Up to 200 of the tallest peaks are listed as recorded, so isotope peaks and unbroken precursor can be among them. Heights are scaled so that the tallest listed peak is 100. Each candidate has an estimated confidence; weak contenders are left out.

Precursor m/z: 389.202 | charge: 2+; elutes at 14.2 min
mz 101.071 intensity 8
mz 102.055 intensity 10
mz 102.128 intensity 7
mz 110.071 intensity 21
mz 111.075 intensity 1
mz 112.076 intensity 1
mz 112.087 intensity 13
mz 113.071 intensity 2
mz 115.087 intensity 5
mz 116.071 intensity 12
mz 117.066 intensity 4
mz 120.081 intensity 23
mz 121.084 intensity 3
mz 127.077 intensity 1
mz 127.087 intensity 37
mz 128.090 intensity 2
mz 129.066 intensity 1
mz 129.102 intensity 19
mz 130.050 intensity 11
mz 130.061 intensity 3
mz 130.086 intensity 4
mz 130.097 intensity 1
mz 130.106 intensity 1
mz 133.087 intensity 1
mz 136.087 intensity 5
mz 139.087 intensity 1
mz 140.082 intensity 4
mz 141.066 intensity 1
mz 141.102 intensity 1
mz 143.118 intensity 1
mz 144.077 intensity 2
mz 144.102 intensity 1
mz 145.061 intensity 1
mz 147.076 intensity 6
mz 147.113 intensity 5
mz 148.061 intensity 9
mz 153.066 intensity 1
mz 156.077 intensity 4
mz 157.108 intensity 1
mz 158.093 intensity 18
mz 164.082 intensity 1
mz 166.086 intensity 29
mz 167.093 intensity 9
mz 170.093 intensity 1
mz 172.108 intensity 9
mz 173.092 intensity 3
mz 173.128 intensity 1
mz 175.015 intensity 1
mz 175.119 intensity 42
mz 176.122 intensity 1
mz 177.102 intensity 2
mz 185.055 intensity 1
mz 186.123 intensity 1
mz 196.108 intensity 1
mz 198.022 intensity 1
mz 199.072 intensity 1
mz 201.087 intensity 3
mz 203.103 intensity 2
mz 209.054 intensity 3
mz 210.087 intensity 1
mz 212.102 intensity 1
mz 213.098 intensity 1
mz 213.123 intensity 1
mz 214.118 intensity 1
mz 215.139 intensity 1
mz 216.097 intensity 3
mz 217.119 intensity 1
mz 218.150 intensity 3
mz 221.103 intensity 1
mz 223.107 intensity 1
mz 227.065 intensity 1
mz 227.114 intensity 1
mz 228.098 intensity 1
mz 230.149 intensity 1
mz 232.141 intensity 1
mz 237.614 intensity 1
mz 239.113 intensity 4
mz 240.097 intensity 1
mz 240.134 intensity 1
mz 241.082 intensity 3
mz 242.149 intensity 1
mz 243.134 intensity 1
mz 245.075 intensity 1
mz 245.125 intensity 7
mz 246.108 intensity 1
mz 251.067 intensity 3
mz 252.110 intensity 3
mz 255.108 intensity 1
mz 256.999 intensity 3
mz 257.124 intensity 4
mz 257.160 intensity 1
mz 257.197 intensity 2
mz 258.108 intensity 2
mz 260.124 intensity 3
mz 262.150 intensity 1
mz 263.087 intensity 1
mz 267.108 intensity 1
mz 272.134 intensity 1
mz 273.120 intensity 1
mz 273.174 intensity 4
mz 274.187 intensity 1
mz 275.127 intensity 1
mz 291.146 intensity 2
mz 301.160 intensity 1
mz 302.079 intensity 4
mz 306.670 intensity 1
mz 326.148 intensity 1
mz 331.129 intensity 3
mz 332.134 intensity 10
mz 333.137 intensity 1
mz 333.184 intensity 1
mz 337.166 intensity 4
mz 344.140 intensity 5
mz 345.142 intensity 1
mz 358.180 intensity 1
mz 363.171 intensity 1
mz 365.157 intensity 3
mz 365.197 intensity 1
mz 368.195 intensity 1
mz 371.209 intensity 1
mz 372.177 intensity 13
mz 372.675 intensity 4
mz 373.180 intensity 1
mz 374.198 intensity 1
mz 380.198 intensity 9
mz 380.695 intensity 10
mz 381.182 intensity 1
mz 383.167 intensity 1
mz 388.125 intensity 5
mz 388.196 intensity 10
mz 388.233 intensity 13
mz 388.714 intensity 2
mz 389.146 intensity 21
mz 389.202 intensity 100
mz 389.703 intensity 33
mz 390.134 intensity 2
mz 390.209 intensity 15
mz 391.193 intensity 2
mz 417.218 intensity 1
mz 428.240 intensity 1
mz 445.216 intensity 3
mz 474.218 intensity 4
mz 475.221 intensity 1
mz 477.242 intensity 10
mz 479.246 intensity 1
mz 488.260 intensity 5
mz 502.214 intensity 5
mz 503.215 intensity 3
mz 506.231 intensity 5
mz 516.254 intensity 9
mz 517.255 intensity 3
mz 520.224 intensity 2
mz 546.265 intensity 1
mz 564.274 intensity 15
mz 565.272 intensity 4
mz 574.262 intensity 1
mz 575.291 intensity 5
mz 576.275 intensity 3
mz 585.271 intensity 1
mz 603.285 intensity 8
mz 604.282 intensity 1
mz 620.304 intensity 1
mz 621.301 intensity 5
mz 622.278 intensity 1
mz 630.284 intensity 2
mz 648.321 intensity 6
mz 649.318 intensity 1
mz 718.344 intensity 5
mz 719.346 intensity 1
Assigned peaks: 112.087 imm R-NH3 | 157.108 y1-H2O+ | 158.093 y1-NH3+ | 175.119 y1+ | 176.122 y1+ M+1 | 216.097 GSA internal | 228.098 SAS-H2O internal | 245.125 y2-NH3+ | 246.108 SAS internal | 262.150 y2+ | 301.160 b2+ | 358.180 b3+ | 380.198 parent-H2O++ | 389.202 parent++ | 389.703 parent++ M+1 | 390.209 parent++ M+2 | 417.218 a4+ | 445.216 b4+ | 477.242 y5+ | 488.260 a5+ | 516.254 b5+ | 517.255 b5+ M+1 | 546.265 y6-H2O+ | 564.274 y6+ | 565.272 y6+ M+1 | 575.291 a6+ | 585.271 b6-H2O+ | 603.285 b6+
Putative peptide: (cam)-RSGSASR (30%)
Observed mass: 776.389 Da

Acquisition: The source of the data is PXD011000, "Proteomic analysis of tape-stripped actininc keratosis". The sample originates from Homo sapiens. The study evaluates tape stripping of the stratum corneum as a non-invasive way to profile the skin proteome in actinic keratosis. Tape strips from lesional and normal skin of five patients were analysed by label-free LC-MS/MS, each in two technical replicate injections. Digestion: trypsin. Measured on Q Exactive (HCD).